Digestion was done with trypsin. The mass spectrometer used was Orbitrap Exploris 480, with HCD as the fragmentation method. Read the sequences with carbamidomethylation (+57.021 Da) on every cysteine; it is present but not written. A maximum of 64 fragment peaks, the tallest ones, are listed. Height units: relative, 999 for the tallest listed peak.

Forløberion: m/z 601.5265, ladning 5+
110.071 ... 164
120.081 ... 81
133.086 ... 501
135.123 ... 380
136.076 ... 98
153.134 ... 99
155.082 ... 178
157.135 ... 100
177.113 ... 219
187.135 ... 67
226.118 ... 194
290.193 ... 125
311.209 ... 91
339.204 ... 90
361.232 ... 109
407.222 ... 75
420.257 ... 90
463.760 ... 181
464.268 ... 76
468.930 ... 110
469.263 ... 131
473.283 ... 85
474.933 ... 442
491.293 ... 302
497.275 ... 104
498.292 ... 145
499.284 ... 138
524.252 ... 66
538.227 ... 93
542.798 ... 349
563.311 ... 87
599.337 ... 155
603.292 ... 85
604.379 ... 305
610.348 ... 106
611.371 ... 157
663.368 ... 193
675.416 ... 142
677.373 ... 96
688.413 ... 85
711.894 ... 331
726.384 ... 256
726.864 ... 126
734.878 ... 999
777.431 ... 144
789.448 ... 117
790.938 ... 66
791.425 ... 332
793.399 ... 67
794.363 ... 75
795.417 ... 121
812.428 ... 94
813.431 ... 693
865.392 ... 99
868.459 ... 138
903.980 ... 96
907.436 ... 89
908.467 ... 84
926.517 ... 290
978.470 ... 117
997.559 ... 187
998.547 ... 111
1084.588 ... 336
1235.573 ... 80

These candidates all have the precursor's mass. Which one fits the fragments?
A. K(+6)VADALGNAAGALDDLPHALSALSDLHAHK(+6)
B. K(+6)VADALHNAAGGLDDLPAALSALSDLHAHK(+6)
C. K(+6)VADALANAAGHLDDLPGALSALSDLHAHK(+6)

Final answer: C, K(+6)VADALANAAGHLDDLPGALSALSDLHAHK(+6). The b and y ion matches total 21 for A, 19 for B and 28 for C.

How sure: 0.99
Labelled peaks: 734.88: b15²⁺ | 813.43: y7 | 474.93: y14³⁺ | 135.12: y1-H2O | 542.80: y10²⁺ | 1084.59: y10 | 791.43: b16²⁺ | 711.89: y14²⁺ | 604.38: b6 | 491.29: b5 | 926.52: y8 | 226.12: int(PGA) | 663.37: y13²⁺ | 997.56: y9 | 463.76: y8²⁺ | 155.08: int(PG) | 110.07: H immonium | 611.37: y5 | 599.34: y11²⁺ | 498.29: y4 | 675.42: b7 | 499.28: y9²⁺ | 868.46: b18²⁺ | 290.19: y2 | 795.42: y7-H2O | 789.45: b8 | 361.23: y3 | 497.28: int(PGALSA) | 153.13: y1 | 677.37: b14²⁺ | 903.98: b19²⁺ | 339.20: int(LPGA) | 420.26: b4 | 563.31: b12²⁺ | 473.28: b5-H2O | 407.22: y7²⁺